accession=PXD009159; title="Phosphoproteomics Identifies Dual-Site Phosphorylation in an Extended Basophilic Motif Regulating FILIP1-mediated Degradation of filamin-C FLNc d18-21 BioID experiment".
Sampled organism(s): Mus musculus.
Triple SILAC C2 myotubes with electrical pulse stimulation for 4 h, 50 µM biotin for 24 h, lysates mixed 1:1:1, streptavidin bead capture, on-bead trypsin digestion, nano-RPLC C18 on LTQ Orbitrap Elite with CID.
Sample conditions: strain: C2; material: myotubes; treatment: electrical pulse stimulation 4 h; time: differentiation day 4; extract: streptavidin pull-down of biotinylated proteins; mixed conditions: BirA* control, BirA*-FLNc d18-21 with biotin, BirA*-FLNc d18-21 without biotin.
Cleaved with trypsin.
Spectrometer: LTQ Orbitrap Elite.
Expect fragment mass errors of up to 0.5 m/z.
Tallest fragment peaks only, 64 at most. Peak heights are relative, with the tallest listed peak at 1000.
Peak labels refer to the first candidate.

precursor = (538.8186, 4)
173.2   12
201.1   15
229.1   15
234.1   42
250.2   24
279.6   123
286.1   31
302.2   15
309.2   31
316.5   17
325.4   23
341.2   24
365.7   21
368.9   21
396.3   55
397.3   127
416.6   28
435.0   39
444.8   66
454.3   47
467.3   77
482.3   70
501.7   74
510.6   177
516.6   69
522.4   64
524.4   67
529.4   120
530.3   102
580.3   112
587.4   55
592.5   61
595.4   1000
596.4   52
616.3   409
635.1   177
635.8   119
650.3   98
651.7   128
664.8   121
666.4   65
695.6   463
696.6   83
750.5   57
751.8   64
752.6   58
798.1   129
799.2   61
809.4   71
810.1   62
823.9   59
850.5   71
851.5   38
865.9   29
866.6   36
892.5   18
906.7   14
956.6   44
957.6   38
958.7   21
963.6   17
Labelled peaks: 309.2 = y3, 279.6 = y5^2, 956.6 = y9, 595.4 = y11^2, 397.3 = y11^3, 651.7 = y12^2, 695.6 = y13^2, 751.8 = y14^2, 809.4 = y15^2, 865.9 = y16^2, 616.3 = y17^3, 635.1 = y18^3, 250.2 = b2, 650.3 = b6, 850.5 = b8, 963.6 = b9, 798.1 = b15^2, 234.1 = y2-18, 851.5 = b8 M+1
Candidate peptides:
1. IK(+8.01)GDLDISIPK(+8.01)PEGDLK(+8.01)GPK(+8.01), probability 0.99
Elemental formula: C71[13C]24H162N16[15N]8O30
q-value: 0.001
Source protein: AHNAK nucleoprotein (Ahnak, E9Q616)
Position in protein: 4311-4330
Measured neutral mass: 2151.245 Da
Stretches of unproven order: I1-K2, P10-K11, P12-D15, L16-K17, G18-K20